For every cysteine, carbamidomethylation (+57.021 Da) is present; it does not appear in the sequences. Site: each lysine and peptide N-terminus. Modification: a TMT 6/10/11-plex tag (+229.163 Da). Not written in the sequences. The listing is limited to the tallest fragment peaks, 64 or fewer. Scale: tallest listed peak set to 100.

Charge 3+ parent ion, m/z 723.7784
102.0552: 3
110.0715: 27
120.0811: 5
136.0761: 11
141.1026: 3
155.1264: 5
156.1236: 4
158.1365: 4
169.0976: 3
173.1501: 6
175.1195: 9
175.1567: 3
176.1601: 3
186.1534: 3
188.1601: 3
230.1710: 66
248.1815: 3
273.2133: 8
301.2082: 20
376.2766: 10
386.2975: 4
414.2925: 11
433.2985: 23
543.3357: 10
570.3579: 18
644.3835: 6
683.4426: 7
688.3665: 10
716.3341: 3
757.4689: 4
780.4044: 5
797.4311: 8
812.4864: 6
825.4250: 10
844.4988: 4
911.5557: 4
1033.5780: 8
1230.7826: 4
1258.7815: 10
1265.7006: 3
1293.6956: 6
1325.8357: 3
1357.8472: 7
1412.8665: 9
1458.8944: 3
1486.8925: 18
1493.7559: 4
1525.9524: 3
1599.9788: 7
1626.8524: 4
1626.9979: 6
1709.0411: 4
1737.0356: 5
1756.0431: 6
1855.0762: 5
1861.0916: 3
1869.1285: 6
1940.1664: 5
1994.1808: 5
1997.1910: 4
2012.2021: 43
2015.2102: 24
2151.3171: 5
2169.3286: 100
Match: AIETLSGKVELHGK
Confidence: near certain
Molecular formula: C89[13C]12H172N21[15N]3O27 | Precursor mass error: -0.2 ppm | Explained intensity: 66% | Cleavages seen: 12 of 13 | From protein: Insulin-like growth factor 2 mRNA-binding protein 2 (IGF2BP2, Q9Y6M1) | Location: 54-67 | Species: Homo sapiens | Precursor neutral mass: 2168.313 Da | Order not shown by the fragments: G7-K8
Ions assigned: 376.2766 y1 | 433.2985 y2 | 570.3579 y3 | 683.4426 y4 | 812.4864 y5 | 911.5557 y6 | 1325.8357 y8 | 1412.8665 y9 | 1525.9524 y10 | 1626.9979 y11 | 1756.0431 y12 | 1869.1285 y13 | 301.2082 b1 | 414.2925 b2 | 543.3357 b3 | 644.3835 b4 | 757.4689 b5 | 844.4988 b6 | 1258.7815 b8 | 1357.8472 b9 | 1486.8925 b10 | 1599.9788 b11 | 1737.0356 b12 | 273.2133 a1 | 386.2975 a2 | 1230.7826 a8 | 1458.8944 a10 | 1709.0411 a12 | 2169.3286 prec | 102.0552 immonium E | 110.0715 immonium H | 230.1710 cleaved tag

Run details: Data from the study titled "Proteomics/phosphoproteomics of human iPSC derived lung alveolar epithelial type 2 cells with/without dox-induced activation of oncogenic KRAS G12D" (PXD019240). The biological source of the sample is Homo sapiens. Tryptic digestion, TMT 10-plex labelling of eight samples, pooling, basic reversed-phase HPLC into 12 fractions; each fraction analysed directly for proteome and after phosphopeptide enrichment; HCD on Q Exactive HF-X; MaxQuant/Andromeda peak lists. Experimental condition: strain: iPSC line with NKX2-1 GFP and SFTPC tdTomato reporters; material: iPSC-derived alveolar epithelial type 2 cells; genotype: doxycycline-inducible KRAS G12D in AAVS1; extract: whole proteome; tmt mix: doxycycline vs vehicle. Proteins were digested with trypsin. The mass spectrometer used for acquisition was Q Exactive HF-X. Fragment m/z values are singly charged equivalents where a charge could be assigned, and as recorded otherwise.